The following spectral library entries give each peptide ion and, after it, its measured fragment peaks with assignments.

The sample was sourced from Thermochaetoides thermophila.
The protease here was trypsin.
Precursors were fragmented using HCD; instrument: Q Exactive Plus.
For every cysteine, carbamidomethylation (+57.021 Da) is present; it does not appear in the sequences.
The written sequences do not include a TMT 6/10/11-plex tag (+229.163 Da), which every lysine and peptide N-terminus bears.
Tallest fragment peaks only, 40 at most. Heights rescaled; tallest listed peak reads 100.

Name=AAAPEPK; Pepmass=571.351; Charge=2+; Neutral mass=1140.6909
m/z	RA	Ion
110.071	3
173.150	3
173.470	7
175.119	2
227.103	2	int. PE
230.170	38	intact tag
248.181	6
273.212	10	a1
301.207	27	b1
316.200	3
318.213	3
319.210	3
344.249	9	a2
372.244	43	b2
376.276	5	y1
415.286	12	a3
442.280	3
443.281	72	b3
472.327	4
473.328	100	y2
542.299	2
544.310	3
545.305	3
562.346	8	p-18^2
584.362	2	y3-18
602.372	5	y3
641.383	8	a5
669.378	46	b5
698.423	4
699.424	86	y4
770.462	25	y5
784.442	4
841.499	23	y6
912.536	17
966.563	3
969.563	3
983.574	16
984.573	51
986.583	41
987.582	48
//
Estimated probability: 0.99

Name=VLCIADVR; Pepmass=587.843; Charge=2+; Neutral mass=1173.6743
m/z	RA	Ion
100.166	1
142.097	1
158.092	2	y1-17
173.465	1
175.119	12	y1
230.170	13	intact tag
248.180	2
257.160	4	y2-17
274.122	1	int. LC
274.187	100	y2
301.243	6	a1
329.238	12	b1
343.253	1
376.275	2
433.297	1
442.322	8	b2
473.328	2
511.343	1
565.406	2
565.908	13
574.359	2	a3
578.840	1	p-18^2
578.898	5
602.352	12	b3
687.442	2	a4
715.437	7	b4
733.365	3	y6
786.474	5	b5
829.516	2
846.450	7	y7
900.500	2
901.500	59	b6
945.517	3
1000.558	1
1016.557	3
1017.554	9
1020.564	7
//
Estimated probability: 0.99